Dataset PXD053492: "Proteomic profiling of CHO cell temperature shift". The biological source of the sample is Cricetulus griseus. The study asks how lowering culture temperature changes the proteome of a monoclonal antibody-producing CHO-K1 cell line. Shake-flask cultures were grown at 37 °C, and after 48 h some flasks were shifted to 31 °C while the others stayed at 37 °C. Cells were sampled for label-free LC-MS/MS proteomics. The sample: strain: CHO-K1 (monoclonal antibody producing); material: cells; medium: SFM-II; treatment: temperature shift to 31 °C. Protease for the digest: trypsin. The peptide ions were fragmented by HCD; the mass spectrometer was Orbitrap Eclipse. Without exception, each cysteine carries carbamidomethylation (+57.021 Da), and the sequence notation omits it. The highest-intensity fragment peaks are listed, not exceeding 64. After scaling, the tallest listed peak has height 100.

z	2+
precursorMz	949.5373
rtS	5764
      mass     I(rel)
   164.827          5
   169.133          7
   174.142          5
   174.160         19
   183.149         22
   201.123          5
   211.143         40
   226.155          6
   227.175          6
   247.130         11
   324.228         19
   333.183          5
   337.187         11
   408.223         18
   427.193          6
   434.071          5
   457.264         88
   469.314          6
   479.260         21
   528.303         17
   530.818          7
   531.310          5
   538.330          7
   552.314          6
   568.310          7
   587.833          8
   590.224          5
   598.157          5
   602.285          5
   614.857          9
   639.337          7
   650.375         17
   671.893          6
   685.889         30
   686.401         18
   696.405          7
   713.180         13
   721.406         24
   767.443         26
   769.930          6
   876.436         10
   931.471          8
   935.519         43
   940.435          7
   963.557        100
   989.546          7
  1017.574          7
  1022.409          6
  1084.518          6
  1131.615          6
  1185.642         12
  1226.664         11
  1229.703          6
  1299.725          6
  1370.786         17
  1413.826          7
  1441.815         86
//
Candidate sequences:
1. KPAAGLSAAPVPPAAAAPLLD (0.99)
Molecular formula: C87H144N22O25 | Theoretical neutral mass: 1897.0673 Da | Share of listed intensity explained: 74% | Protein: Reticulon (Rtn4, A0A9J7J7W4) | Taxon: Cricetulus griseus | Observed mass: 1897.060 Da | Termini: one end was not made by the enzyme | Order not shown by the fragments: K1-P2, A3-L6, S7-A8, P10-V11, P13-A14, L20-D21
Identified fragments:
- y2, 247.130
- y4, 457.264
- y5, 528.303
- y10, 935.519
- b2, 226.155
- b6, 538.330
- b8, 696.405
- b9, 767.443
- b11, 963.557
- b12(2+), 530.818
- b14(2+), 614.857
- b15, 1299.725
- b15(2+), 650.375
- b16, 1370.786
- b16(2+), 685.889
- b17, 1441.815
- b17(2+), 721.406
- b18(2+), 769.930
- b5-NH3, 408.223
- a17, 1413.826
- internal PL-CO, 183.149
- internal LS, 201.123
- internal PL, 211.143
- internal LL, 227.175
- internal PLL, 324.228
- internal PPAA, 337.187
- internal PPAAAA, 479.260